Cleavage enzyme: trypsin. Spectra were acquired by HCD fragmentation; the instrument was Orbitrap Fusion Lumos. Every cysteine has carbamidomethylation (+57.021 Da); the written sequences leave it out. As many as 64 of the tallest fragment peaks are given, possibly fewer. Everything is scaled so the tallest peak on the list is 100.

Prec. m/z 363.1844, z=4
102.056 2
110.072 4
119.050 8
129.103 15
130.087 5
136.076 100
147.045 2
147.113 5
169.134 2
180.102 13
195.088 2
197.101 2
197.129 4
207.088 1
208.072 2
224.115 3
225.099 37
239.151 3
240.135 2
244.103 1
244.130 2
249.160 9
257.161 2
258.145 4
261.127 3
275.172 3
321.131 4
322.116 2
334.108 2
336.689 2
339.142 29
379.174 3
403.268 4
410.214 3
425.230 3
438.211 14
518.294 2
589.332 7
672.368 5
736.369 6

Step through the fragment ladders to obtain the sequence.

The precursor ion at m/z 363.1844 carries charge 4+, so its neutral mass is 1448.708 Da.

y ions: C-terminus first, starting mass water plus a proton (19.018):
y1 147.113: +128.095 = K
y2 275.172: +128.059 = Q
y3 403.268: +128.096 = K
y4 518.294: +115.026 = D
y5 589.332: +71.038 = A
y6 736.369: +147.037 = M(+15.99)
MH+ - last y ion: 713.35 = a gap that this step does not resolve

b ladder (N-terminus first), start = proton (1.007):
b2 225.099: +224.092 = a gap that could be H + S
b3 339.142: +114.043 = N
b4 438.211: +99.069 = V

b 438.211 plus y 736.369 differs from the neutral mass plus two protons by 276.14 = a gap that could be L/I + Y

Combined: <gap 224.092>NV<gap 276.14>M(ox)ADKQK. These steps give only the mass of each gap.

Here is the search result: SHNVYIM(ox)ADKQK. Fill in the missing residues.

224.092: SH, 224.091 by calculation
276.14: YI, 276.147 by calculation
Peptide mass: 1448.708 Da (calculated).

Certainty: 0.99
Annotated peaks: imm H (110.072) | y1-H2O (129.103) | y1-NH3 (130.087) | imm Y (136.076) | y1 (147.113) | b2-H2O (207.088) | b2 (225.099) | int DK (244.130) | y2-H2O (257.161) | y2-NH3 (258.145) | int IM(ox) (261.127) | y2 (275.172) | b3-H2O (321.131) | b3-NH3 (322.116) | int M(ox)AD (334.108) | b3 (339.142) | y3 (403.268) | a4 (410.214) | y7++ (425.230) | b4 (438.211) | y4 (518.294) | y5 (589.332) | y6-CH4SO (672.368) | y6 (736.369)